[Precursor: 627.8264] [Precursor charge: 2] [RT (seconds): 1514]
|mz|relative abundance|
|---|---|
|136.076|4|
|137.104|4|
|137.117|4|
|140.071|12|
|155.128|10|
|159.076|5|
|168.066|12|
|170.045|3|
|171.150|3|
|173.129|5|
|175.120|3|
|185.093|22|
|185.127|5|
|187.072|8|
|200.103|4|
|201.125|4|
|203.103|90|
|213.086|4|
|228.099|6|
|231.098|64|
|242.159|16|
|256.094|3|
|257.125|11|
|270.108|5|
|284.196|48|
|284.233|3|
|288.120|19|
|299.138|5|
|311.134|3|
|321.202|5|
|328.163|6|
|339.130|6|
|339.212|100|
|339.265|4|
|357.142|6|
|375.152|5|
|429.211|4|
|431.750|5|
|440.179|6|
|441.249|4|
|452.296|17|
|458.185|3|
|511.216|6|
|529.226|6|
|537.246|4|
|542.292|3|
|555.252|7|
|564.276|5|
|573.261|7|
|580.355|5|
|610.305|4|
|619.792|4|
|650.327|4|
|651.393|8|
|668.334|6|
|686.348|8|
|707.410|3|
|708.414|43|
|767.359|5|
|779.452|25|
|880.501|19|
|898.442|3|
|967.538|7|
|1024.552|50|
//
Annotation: 155.128: y1 +K(+8.01), 242.159: y2 +S, 339.212: y3 +P, 452.296: y4 +I, 580.355: y5 +Q, 651.393: y6 +A, 708.414: y7 +G, 779.452: y8 +A, 880.501: y9 +T, 967.538: y10 +S, 1024.552: y11 +G, 231.098: b2 +TE, 288.120: b3 +G, 375.152: b4 +S, 137.117: y1-H2O, 321.202: y3-H2O, 431.750: y9-H2O++, 213.086: b2-H2O, 270.108: b3-H2O, 357.142: b4-H2O, 458.185: b5-H2O, 529.226: b6-H2O, 203.103: a2, 159.076: internal-EG-CO, 185.093: internal-PS, 187.072: internal-EG, 200.103: internal-AQ, 257.125: internal-GAQ, 328.163: internal-AGAQ
Likeliest peptide: TEGSTAGAQIPSK(+8.01) (prob. 0.99)
Mods: a heavy SILAC label on K13 | Elemental formula: C45[13C]6H87N13[15N]2O21 | Calculated monoisotopic mass: 1253.6343 Da | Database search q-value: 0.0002 | Neutral mass: 1253.638 Da

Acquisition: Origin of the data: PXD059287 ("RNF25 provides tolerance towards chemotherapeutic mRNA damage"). The sample analysed here came from Homo sapiens. Sample details: strain: HAP1; material: cells; dose: 5 µM; time: 4 hours; extract: diGly (ubiquitin remnant) peptide enrichment. For digestion, trypsin was used. Instrument used: Q Exactive Plus. Fragmentation used: HCD.